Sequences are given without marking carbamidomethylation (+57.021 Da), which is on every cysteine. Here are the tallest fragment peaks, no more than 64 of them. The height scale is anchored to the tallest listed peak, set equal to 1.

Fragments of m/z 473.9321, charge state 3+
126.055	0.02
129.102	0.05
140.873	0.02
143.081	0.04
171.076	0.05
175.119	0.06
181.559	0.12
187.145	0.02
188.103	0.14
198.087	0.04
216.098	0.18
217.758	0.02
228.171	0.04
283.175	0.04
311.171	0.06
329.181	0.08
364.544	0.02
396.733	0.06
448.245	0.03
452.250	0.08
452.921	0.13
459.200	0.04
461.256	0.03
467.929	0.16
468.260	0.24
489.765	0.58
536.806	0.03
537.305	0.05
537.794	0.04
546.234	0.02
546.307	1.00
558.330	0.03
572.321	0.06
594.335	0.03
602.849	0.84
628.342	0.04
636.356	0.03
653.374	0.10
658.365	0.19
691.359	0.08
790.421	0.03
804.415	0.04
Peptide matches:
- NTLLGERPVQHR (0.99)
Formula: C60H102N22O18
Calculated mass: 1418.7742 Da
Error: +0.2 ppm
Backbone bonds with an ion: 8 of 11
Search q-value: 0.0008
Observed mass: 1418.774 Da
Order not fixed by the main ion series: P8-H11
Peaks accounted for:
546.31: y9²⁺
602.85: y10²⁺
489.77: y8²⁺
468.26: p-NH3³⁺
216.10: b2
467.93: p-H2O³⁺
188.10: a2
653.37: y11²⁺
329.18: b3
452.25: y7-H2O²⁺
396.73: y6²⁺
311.17: b3-H2O
175.12: y1
537.31: y9-H2O²⁺
537.79: y9-NH3²⁺
198.09: b2-H2O
636.36: y5
594.34: y10-NH3²⁺
461.26: y7²⁺
364.54: y9³⁺

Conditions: The material is from Mus musculus. Recorded for this sample: strain: immortalized bone-marrow-derived macrophages (iBMDM); material: cells; genotype: AOAH knockout; treatment: Pam3CSK4 priming then transfected Kdo2-lipid A (double stimulation); time: 6 h priming then 24 h transfection. The proteins underwent trypsin digestion. Run on LTQ Orbitrap Elite, fragmented with HCD.